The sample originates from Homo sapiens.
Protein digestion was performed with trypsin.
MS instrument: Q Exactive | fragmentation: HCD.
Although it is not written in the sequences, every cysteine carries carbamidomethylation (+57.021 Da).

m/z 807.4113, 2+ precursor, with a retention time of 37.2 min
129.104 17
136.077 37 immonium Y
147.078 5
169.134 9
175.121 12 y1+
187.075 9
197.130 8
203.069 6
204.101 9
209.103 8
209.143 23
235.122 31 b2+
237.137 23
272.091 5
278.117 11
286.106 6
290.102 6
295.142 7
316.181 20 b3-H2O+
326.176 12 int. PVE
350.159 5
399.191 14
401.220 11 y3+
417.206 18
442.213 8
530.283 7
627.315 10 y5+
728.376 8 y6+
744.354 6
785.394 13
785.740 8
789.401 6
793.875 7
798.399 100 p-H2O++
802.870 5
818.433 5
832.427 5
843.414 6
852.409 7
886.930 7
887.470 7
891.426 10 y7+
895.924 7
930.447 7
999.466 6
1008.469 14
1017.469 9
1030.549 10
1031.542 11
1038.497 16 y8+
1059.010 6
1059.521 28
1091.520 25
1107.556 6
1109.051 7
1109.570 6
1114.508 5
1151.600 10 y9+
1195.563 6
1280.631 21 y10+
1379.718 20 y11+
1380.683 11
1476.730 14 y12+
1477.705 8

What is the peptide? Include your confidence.
HPVEIFYTPEPER
Assignment confidence: 99%

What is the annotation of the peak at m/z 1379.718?
m/z 1379.718 = y11+; the last 11 residues (VEIFYTPEPER), charge 1+.

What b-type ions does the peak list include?
b2.